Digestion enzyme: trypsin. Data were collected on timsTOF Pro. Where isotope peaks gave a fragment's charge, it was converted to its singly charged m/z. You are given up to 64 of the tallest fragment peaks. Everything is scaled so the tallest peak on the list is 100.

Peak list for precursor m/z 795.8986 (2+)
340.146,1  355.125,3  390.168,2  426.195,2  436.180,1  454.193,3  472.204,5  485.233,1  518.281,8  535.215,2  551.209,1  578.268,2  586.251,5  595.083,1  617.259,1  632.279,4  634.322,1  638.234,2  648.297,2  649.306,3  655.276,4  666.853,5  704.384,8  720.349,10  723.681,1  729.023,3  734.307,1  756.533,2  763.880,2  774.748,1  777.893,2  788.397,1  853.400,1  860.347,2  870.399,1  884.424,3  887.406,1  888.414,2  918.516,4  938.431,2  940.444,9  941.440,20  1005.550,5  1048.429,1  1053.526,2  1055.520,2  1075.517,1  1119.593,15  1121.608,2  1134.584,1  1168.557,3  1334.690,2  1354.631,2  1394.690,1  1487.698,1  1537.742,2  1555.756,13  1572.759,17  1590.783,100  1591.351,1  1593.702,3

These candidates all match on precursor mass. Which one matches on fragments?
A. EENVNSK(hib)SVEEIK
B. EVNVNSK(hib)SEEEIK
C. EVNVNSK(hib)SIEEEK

A, that is, EENVNSK(hib)SVEEIK. Series b and y, matched ions: 9 for A, 1 for B and 0 for C.

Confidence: fairly confident
Fragment matches: 355.125 b3-H2O, 454.193 b4-H2O, 472.204 b4, 518.281 y4, 586.251 b5, 655.276 b6-H2O, 666.853 y11++, 704.384 y6, 870.399 b7-NH3, 887.406 b7, 918.516 y7, 1005.550 y8, 1119.593 y9, 1590.783 precursor